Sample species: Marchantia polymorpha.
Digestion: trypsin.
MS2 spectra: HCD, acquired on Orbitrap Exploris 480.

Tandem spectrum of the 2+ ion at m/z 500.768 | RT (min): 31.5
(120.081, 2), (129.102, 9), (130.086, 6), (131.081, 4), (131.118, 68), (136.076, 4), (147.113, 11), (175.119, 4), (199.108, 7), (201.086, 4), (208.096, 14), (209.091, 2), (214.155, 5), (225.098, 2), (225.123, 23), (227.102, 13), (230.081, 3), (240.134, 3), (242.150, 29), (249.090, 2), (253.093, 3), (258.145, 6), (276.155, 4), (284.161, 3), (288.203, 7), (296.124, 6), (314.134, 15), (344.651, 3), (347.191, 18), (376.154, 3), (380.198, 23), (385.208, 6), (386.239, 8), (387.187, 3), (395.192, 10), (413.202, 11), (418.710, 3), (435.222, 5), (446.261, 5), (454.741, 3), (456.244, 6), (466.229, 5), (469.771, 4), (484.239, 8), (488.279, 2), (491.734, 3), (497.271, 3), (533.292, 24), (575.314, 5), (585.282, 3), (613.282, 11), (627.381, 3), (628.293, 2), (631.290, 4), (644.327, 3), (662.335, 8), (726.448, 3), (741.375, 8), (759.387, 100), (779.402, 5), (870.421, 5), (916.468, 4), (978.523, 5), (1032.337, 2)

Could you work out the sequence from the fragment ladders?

Precursor neutral mass is 999.521 Da (m/z 500.768, charge state 2+).

From a start of water plus a proton (19.018), the y ions read from the C-terminal end:
y1 147.113: +128.095 = K
y2 276.155: +129.042 = E
y3 347.191: +71.036 = A
y4 446.261: +99.070 = V
y5 533.292: +87.031 = S
y6 662.335: +129.043 = E
y7 759.387: +97.052 = P
From: last y ion; to: whole peptide (MH+); difference: 241.14 = possibly L/I + Q (order not shown)

Sequence with mass gaps: (241.14 Da)PESVAEK.

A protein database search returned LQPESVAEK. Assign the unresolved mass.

Gap 241.14 -> LQ (241.143)
Whole peptide: calculated 999.524 Da, measured 999.521.

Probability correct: 99%
Ions assigned: 147.113 y1, 276.155 y2, 347.191 y3, 446.261 y4, 533.292 y5, 662.335 y6, 759.387 y7, 380.198 y7 2+, 242.150 b2, 129.102 y1-H2O, 130.086 y1-NH3, 258.145 y2-H2O, 644.327 y6-H2O, 741.375 y7-H2O, 870.421 y8-NH3, 435.222 y8-H2O 2+, 225.123 b2-NH3, 214.155 a2, 199.108 internal PE-CO, 201.086 internal AE, 209.091 internal PE-H2O, 227.102 internal PE, 296.124 internal PES-H2O, 314.134 internal PES, 387.187 internal ESVA, 413.202 internal PESV, 484.239 internal PESVA, 613.282 internal PESVAE